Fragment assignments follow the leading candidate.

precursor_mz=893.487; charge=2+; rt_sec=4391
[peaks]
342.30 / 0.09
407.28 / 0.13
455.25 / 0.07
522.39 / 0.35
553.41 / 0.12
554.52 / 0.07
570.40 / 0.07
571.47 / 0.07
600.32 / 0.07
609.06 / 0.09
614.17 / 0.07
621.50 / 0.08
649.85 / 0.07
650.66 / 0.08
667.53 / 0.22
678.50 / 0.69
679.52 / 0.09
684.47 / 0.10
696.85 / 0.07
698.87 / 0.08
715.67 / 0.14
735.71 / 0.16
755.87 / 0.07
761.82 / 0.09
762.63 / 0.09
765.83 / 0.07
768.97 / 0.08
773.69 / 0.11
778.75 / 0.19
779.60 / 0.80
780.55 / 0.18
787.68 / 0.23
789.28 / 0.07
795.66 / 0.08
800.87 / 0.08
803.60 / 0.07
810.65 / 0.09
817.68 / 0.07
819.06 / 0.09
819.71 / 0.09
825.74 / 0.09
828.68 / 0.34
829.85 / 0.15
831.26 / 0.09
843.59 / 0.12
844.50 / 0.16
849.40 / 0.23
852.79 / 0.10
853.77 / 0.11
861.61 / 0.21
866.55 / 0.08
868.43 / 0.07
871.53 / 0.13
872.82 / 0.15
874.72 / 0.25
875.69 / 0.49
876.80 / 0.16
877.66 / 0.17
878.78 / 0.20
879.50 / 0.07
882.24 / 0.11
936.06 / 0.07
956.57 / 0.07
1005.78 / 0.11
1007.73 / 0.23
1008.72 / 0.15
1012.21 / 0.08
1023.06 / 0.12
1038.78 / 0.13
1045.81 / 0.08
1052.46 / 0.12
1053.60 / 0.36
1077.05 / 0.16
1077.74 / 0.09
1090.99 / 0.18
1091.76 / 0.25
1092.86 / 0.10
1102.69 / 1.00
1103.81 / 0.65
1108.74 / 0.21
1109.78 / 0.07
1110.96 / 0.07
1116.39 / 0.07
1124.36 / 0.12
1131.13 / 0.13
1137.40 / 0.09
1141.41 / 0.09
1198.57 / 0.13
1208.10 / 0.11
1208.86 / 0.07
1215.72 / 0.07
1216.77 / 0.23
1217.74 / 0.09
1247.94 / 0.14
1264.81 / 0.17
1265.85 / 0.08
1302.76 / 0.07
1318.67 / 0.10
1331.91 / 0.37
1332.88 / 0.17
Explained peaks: 342.30 = b3+; 407.28 = y3+; 522.39 = y4+; 570.40 = b5+; 609.06 = y11++; 621.50 = y5+; 667.53 = b6-NH3+; 678.50 = y6+; 679.52 = y6+ isotope; 684.47 = b6+; 779.60 = y7+; 780.55 = y7+ isotope; 787.68 = y14++; 866.55 = a8+; 877.66 = b8-NH3+; 1005.78 = y9+; 1007.73 = b9+; 1008.72 = b9+ isotope; 1091.76 = b10-NH3+; 1092.86 = b10-NH3+ isotope; 1102.69 = y10+; 1103.81 = y10+ isotope; 1108.74 = b10+; 1109.78 = b10+ isotope; 1216.77 = y11+; 1217.74 = y11+ isotope; 1264.81 = b12+; 1265.85 = b12+ isotope; 1331.91 = y12+; 1332.88 = y12+ isotope
Matches: {"VLEIDNPILTGVDIM(ox)K": "99%"}
Modifications: oxidation on M15 | Intensity explained: 46% | Bond coverage: 11 of 15 | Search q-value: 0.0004 | Source protein: Glutamate synthase (Ferredoxin) (SAMN02745229_03895, A0A1M6FDK2) | Position in protein: 560-575 | Taxon: Butyrivibrio fibrisolvens | Neutral mass: 1784.959 Da | Order not shown by the fragments: V1-L2, I14-K16

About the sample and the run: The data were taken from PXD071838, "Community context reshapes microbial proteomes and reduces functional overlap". Digested with trypsin. The technique used to fragment the peptides was CID. Expect fragment mass errors of up to 0.5 m/z.